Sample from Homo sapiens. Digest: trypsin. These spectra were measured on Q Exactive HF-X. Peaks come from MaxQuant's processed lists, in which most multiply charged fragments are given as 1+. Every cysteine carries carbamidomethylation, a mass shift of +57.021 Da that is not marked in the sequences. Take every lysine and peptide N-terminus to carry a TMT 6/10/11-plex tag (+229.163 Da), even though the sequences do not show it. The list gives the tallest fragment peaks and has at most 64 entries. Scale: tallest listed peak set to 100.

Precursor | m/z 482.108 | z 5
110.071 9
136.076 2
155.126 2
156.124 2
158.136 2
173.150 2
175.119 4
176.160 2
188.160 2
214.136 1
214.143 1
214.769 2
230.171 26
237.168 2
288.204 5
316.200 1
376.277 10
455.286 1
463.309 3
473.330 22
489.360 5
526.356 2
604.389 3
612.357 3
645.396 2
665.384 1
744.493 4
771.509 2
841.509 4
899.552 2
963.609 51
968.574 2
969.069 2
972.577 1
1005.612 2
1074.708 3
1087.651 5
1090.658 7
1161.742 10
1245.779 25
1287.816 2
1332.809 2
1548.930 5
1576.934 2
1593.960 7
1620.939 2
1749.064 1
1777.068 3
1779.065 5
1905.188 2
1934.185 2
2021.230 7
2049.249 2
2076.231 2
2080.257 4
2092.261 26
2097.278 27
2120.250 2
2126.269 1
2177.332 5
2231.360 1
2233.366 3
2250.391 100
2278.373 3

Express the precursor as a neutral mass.
2405.504 Da, calculated as (m/z − 1.00728) × 5.

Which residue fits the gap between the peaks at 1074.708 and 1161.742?
Subtraction gives 87.034, which matches the residue mass of serine (S) (87.032).

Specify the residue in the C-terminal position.
Lysine (K)

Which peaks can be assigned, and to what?
cleaved tag (230.171) | y2++ (237.168) | y1+ (376.277) | y2+ (473.330) | b9+++ (645.396) | y5+ (1074.708) | y6+ (1161.742) | b5+ (1245.779) | b6+ (1332.809) | a8+ (1548.930) | b8+ (1576.934) | b9+ (1934.185)

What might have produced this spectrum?
GKEKDSPFKPK
Estimated confidence: 99%

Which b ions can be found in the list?
b5, b6, b8 and b9.

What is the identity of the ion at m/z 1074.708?
The peak at m/z 1074.708 comes from y5+, that is, the last 5 residues (PFKPK), charge 1+.